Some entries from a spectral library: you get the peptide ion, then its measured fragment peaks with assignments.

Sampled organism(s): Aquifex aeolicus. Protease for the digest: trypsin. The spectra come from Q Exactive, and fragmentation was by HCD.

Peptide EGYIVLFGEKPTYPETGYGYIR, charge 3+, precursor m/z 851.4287
169.061=4% = b(2)-H2O
175.119=8% = y(1)
185.129=4%
185.165=8% = int. IV-CO
187.071=13% = b(2)
199.108=9% = int. PT
213.160=10% = int. IV
227.102=8% = int. PE
233.165=5% = int. LF-CO
240.134=13%
243.134=8%
249.159=6% = int. YI-CO
261.160=6% = int. LF
277.155=4% = int. YI
304.130=8%
315.166=7% = int. GEK
322.140=5% = a(3)
332.124=8% = b(3)-H2O
334.140=12% = int. FGE
334.177=10% = int. GYI
344.159=4% = int. PTY-H2O
350.134=50% = b(3)
362.170=4% = int. PTY
417.211=17%
418.208=4%
421.209=4%
435.223=14% = a(4)
445.206=19% = b(4)-H2O
447.221=9% = int. LFGE
449.202=6%
462.233=7% = int. FGEK
463.218=20% = b(4)
490.263=5% = int. KPTY
508.289=9% = y(4)
519.253=6% = y(9)-H2O^2
528.260=18% = y(9)^2
534.292=9% = a(5)
544.277=14% = b(5)-H2O
562.287=16% = b(5)
575.322=4%
657.361=5% = b(6)-H2O
671.351=6% = y(5)
674.388=5%
675.372=7% = b(6)
676.327=8%
708.843=7% = y(12)^2
728.373=17% = y(6)
772.891=14% = y(13)^2
805.392=4%
823.398=12%
829.419=31% = y(7)
865.922=17% = y(15)^2
936.484=8%
939.455=30% = y(16)^2
958.461=14% = y(8)
995.999=29% = y(17)^2
1045.534=28% = y(18)^2
1055.515=89% = y(9)
1102.080=6% = y(19)^2
1144.603=6%
1218.576=10% = y(10)
1319.621=8% = y(11)
1398.675=5% = y(12)-H2O
1416.679=100% = y(12)
Reliability: 99%